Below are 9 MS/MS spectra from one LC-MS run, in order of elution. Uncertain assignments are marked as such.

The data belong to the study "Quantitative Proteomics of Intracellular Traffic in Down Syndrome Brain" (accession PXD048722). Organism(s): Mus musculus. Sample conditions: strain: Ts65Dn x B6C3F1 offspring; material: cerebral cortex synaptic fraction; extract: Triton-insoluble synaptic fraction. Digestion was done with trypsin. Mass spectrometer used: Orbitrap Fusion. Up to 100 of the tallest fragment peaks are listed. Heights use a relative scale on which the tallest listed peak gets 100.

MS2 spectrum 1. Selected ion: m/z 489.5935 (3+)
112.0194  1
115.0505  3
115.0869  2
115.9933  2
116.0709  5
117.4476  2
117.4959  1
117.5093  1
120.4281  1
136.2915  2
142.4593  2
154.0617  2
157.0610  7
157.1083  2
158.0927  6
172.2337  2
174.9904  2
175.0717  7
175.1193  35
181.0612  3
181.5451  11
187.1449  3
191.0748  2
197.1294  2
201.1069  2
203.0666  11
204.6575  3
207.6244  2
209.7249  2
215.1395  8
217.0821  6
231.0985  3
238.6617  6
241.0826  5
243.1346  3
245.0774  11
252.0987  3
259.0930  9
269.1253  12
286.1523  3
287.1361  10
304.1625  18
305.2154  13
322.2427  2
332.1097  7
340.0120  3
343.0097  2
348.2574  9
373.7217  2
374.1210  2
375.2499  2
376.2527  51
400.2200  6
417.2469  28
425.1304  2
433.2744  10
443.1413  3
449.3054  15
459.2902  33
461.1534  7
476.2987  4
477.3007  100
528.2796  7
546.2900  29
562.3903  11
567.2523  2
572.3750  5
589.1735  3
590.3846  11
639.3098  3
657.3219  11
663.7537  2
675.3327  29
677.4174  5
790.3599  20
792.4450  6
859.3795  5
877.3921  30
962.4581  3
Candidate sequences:
* [TMTpro]-ATISDEEIER [very high, 99%]
Calculated mass: 1465.7585 Da; Mass error: +0.1 ppm; Bond coverage: 9 of 9
Interpreted peaks: 157.11: y1-H2O, 158.09: y1-NH3, 175.07: SD-CO internal, 175.12: y1, 187.14: TI-CO internal, 197.13: TI-H2O internal, 203.07: SD internal, 215.14: TI internal, 217.08: DE-CO internal, 231.10: EE-CO internal, 241.08: EE-H2O internal, 243.13: EI internal, 245.08: DE internal, 259.09: EE internal, 286.15: y2-H2O, 287.14: y2-NH3, 304.16: y2, 305.22: intact tag, 332.11: SDE internal, 348.26: a1, 374.12: DEE internal, 376.25: b1, 400.22: y3-NH3, 417.25: y3, 449.31: a2, 459.29: b2-H2O, 461.15: SDEE internal, 477.30: b2, 528.28: y4-H2O, 546.29: y4, 562.39: a3, 572.38: b3-H2O, 590.38: b3, 657.32: y5-H2O, 675.33: y5, 677.42: b4, 790.36: y6, 792.45: b5, 859.38: y7-H2O, 877.39: y7

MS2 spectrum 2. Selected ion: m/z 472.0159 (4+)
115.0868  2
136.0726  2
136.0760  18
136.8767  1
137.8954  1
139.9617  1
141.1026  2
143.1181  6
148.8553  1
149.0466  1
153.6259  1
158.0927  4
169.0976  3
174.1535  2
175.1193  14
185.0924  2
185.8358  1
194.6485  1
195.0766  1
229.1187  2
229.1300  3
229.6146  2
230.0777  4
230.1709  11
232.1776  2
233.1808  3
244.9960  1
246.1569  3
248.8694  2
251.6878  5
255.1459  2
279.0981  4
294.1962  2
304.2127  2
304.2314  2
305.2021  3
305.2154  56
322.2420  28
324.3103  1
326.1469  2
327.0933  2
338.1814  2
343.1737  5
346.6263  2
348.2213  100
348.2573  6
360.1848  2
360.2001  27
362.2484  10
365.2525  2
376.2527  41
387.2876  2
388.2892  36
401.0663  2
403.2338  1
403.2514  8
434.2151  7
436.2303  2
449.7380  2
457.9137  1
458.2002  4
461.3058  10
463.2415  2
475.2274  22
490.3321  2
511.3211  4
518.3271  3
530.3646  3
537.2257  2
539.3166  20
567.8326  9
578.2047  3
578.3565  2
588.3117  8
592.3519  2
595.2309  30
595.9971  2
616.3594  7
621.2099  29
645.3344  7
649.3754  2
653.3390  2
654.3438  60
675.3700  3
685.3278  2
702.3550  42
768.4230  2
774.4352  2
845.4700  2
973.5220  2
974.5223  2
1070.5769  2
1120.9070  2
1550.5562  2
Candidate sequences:
* [TMTpro]-AYDPK[TMTpro]GGLDNAR [very high, 99%]
Calculated mass: 1884.0351 Da; Mass error: -0.3 ppm; Bond coverage: 11 of 11
Interpreted peaks: 136.08: immonium Y, 158.09: y1-NH3, 175.12: y1, 229.12: LD internal, 229.13: y2-NH3, 230.08: DN internal, 246.16: y2, 279.10: YD internal, 305.22: intact tag, 343.17: y3-NH3, 348.26: a1, 360.20: y3, 376.25: b1, 458.20: y4-NH3, 475.23: y4, 490.33: K[TMTpro]G internal, 511.32: a2, 530.36: PK[TMTpro] internal, 539.32: b2, 567.83: y8++, 588.31: y5, 592.35: b5++, 616.36: y9++, 645.33: y6, 649.38: b7++, 654.34: b3, 685.33: y7-NH3, 702.36: y7

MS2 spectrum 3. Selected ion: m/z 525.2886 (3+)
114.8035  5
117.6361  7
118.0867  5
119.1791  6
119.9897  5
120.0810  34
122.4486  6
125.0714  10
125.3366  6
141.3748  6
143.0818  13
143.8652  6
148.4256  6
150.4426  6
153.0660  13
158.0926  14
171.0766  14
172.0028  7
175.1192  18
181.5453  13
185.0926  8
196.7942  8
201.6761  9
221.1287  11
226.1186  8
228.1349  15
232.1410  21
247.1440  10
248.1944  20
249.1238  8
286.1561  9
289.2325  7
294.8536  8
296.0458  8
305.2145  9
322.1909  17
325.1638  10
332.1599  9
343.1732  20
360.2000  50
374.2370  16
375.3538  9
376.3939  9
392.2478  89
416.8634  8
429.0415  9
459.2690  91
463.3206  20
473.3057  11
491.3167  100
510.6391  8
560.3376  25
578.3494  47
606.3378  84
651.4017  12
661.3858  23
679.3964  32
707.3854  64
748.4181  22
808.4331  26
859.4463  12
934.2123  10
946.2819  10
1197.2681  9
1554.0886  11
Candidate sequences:
* [TMTpro]-SVSTSTTFVQGR [very high, 99%]
Calculated mass: 1572.8432 Da; Mass error: +0.5 ppm; Bond coverage: 11 of 11
Interpreted peaks: 120.08: immonium F, 158.09: y1-NH3, 175.12: y1, 221.13: TF-CO internal, 228.13: VQ internal, 232.14: y2, 247.14: FV internal, 249.12: TF internal, 305.21: intact tag, 343.17: y3-NH3, 360.20: y3, 392.25: b1, 459.27: y4, 463.32: a2, 473.31: b2-H2O, 491.32: b2, 560.34: b3-H2O, 578.35: b3, 606.34: y5, 651.40: a4, 661.39: b4-H2O, 679.40: b4, 707.39: y6, 748.42: b5-H2O, 808.43: y7

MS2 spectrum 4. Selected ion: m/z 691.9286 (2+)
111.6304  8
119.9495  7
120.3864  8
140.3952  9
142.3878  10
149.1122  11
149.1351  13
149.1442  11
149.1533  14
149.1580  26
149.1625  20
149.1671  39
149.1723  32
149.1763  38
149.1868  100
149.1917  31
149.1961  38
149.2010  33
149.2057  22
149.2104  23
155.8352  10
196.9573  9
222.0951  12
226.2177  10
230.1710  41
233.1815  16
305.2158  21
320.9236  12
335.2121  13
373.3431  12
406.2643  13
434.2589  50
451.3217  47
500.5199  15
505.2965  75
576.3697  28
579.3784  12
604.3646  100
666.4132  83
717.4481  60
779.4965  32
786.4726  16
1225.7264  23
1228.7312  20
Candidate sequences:
* [TMTpro]-EAVISQK[TMTpro] [low, 50%]
* [TMTpro]-EAVLSQK[TMTpro] [low, 50%]
Interpreted peaks, taking the likeliest candidate: 305.22: intact tag, 406.26: a1, 434.26: b1, 451.32: y1, 505.30: b2, 576.37: a3, 579.38: y2, 604.36: b3, 666.41: y3, 717.45: b4, 779.50: y4, 786.47: b5-H2O

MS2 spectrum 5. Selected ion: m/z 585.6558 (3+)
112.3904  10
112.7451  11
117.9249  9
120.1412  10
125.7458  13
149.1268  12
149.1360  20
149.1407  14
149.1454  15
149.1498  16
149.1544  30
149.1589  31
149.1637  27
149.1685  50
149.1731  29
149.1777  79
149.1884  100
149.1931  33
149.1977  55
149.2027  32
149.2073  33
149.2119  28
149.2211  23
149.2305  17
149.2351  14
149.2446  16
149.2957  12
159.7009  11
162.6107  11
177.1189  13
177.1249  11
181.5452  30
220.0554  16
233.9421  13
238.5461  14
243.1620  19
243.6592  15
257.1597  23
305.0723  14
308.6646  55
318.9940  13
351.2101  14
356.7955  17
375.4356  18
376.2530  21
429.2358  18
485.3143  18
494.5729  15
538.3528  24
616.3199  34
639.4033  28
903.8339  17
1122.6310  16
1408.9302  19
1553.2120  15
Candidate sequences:
* [TMTpro]-AHCIQQMTSK[TMTpro] [very high, 98%]
Calculated mass: 1753.9464 Da; Mass error: -0.5 ppm; Bond coverage: 6 of 9
Interpreted peaks: 257.16: b2++, 308.66: b3++, 376.25: b1, 429.24: b5++, 485.31: a2, 538.35: y2, 616.32: b3, 639.40: y3

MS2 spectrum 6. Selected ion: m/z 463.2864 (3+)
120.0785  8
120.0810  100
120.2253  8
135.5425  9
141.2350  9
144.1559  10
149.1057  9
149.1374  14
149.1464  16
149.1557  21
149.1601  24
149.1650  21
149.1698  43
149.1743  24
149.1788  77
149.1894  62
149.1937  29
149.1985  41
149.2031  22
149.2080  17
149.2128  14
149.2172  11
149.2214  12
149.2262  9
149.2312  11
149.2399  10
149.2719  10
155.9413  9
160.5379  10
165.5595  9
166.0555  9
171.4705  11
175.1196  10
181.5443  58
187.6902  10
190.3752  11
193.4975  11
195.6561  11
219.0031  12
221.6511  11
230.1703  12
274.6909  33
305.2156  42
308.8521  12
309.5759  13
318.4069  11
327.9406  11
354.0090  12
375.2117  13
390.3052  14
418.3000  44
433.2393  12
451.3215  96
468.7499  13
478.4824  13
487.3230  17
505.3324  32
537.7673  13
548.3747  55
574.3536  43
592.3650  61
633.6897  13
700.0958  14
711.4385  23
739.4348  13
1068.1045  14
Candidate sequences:
* [TMTpro]-ISSFTPK[TMTpro] [very high, 98%]
Calculated mass: 1386.8368 Da; Mass error: +0.4 ppm; Bond coverage: 6 of 6
Interpreted peaks: 120.08: immonium F, 274.69: y2++, 305.22: intact tag, 390.31: a1, 418.30: b1, 451.32: y1, 487.32: b2-H2O, 505.33: b2, 548.37: y2, 574.35: b3-H2O, 592.37: b3, 711.44: a4, 739.43: b4

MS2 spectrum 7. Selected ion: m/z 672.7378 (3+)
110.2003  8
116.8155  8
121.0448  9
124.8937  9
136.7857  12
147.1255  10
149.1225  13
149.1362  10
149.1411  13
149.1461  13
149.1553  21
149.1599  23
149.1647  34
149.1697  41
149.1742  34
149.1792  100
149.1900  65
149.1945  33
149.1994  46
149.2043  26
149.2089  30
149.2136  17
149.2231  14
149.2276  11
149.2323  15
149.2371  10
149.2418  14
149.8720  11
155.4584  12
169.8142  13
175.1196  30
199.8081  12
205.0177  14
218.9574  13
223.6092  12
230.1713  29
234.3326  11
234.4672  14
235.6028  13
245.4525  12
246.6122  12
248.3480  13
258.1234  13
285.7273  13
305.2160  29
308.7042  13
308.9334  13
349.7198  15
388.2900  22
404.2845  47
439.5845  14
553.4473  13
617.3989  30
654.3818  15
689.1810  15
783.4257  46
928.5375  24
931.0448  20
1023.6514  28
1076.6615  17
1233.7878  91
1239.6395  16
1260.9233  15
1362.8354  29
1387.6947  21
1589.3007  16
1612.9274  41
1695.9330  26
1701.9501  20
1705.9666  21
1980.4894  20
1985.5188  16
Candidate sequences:
* [TMTpro]-VSYEPITTTLK[TMTpro]R [high, 90%]
Calculated mass: 2015.1912 Da; Mass error: +0.2 ppm; Bond coverage: 5 of 11
Interpreted peaks: 175.12: y1, 305.22: intact tag, 404.28: b1, 617.40: y8++, 654.38: b3, 783.43: b4, 1023.65: y6, 1233.79: y8, 1362.84: y9, 1612.93: y11

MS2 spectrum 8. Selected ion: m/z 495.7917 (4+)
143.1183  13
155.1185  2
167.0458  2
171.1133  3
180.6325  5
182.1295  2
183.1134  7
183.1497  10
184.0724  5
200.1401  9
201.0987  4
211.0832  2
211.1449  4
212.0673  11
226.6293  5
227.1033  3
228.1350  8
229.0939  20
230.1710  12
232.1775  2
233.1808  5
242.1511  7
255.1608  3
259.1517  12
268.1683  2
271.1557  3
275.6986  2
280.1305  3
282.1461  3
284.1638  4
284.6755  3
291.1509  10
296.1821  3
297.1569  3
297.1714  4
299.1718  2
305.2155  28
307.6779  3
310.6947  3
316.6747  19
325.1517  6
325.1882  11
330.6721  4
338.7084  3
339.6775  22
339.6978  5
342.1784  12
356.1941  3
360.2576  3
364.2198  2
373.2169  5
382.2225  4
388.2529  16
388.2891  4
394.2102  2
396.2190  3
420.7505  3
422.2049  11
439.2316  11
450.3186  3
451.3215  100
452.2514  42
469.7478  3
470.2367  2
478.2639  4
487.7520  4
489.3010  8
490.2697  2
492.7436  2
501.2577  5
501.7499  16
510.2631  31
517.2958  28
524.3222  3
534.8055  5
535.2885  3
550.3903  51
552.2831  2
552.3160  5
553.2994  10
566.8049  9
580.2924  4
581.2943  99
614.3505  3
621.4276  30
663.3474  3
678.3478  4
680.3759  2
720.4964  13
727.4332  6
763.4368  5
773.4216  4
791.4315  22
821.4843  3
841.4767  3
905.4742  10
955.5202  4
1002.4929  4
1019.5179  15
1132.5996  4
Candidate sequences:
* [TMTpro]-M[Oxidation]EPLNNLQVAVK[TMTpro] [very high, 99%]
Calculated mass: 1979.1371 Da; Mass error: +0.3 ppm; Bond coverage: 11 of 11
Interpreted peaks: 143.12: VA-CO internal, 171.11: VA internal, 183.15: PL-CO internal, 200.14: LN-CO internal, 201.10: NN-CO internal, 211.14: PL internal, 227.10: EP internal, 228.14: LN internal, 229.09: NN internal, 242.15: LQ internal, 275.70: y2++, 299.17: QVA internal, 305.22: intact tag, 325.19: PLN internal, 342.18: LNN internal, 356.19: NLQ internal, 439.23: PLNN internal, 451.32: y1, 452.25: b1, 470.24: NNLQ internal, 517.30: b2-CH4SO, 550.39: y2, 552.32: PLNNL internal, 553.30: a2, 581.29: b2, 614.35: b3-CH4SO, 621.43: y3, 678.35: b3, 680.38: PLNNLQ internal, 720.50: y4, 727.43: b4-CH4SO, 763.44: a4, 773.42: b4-H2O, 791.43: b4, 841.48: b5-CH4SO, 905.47: b5, 955.52: b6-CH4SO, 1002.49: b6-NH3, 1019.52: b6, 1132.60: b7

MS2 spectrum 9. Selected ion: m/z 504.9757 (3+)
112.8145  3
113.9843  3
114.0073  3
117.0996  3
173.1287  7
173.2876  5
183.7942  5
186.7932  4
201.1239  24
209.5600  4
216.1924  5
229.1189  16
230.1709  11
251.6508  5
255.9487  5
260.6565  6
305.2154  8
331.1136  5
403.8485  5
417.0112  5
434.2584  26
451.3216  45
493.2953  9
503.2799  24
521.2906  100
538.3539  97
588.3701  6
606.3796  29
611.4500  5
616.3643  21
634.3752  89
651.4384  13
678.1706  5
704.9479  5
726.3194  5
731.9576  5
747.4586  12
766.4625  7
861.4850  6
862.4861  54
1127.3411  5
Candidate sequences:
* [TMTpro]-ESILDLSK[TMTpro] [very high, 99%]
Calculated mass: 1511.9056 Da; Mass error: -0.2 ppm; Bond coverage: 7 of 7
Interpreted peaks: 173.13: SI-CO internal, 201.12: SI internal, 229.12: LD internal, 305.22: intact tag, 434.26: b1, 451.32: y1, 493.30: a2, 503.28: b2-H2O, 521.29: b2, 538.35: y2, 606.38: a3, 616.36: b3-H2O, 634.38: b3, 651.44: y3, 747.46: b4, 766.46: y4, 862.49: b5